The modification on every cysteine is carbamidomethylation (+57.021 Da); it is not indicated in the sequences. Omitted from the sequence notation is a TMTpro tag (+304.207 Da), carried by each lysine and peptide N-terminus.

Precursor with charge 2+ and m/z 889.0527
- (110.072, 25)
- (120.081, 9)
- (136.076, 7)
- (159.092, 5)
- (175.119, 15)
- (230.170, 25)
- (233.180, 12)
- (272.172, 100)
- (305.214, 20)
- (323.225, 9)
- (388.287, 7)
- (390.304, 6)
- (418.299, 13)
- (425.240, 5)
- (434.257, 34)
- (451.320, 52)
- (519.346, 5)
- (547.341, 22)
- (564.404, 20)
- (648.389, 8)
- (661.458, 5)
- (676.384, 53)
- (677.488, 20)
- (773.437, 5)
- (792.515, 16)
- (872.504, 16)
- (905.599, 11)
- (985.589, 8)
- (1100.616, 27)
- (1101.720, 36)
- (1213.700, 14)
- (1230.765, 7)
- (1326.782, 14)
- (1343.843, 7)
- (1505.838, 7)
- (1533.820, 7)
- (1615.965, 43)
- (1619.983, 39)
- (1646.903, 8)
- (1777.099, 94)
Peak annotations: 1777.099 -> p; 676.384 -> b3; 451.320 -> y1; 1101.720 -> y7; 434.257 -> b1; 1100.616 -> b7; 547.341 -> b2; 677.488 -> y3; 305.214 -> cleaved tag; 564.404 -> y2; 792.515 -> y4; 872.504 -> b5; 1326.782 -> b9; 1213.700 -> b8; 905.599 -> y5; 648.389 -> a3; 985.589 -> b6; 1343.843 -> y9; 1230.765 -> y8; 773.437 -> b4; 425.240 -> int. PVLD; 519.346 -> a2
Possible peptides: {"EIEPVLDLLK": "near certain, 99%"}
Error: +0.8 ppm | Bond coverage: 9 of 9 | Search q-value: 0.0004 | Organism: Python bivittatus | Observed mass: 1776.091 Da | Order not fixed by the main ion series: none

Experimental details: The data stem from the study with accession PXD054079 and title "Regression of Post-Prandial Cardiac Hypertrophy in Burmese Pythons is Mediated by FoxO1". Sample from Python bivittatus. Experimental condition: material: heart ventricle tissue; mixed: pooled feeding timepoints (TMT multiplex). Cleavage enzyme: trypsin. Measured on Q Exactive HF-X. Fragments with a clear isotope pattern were recalculated as singly charged ions.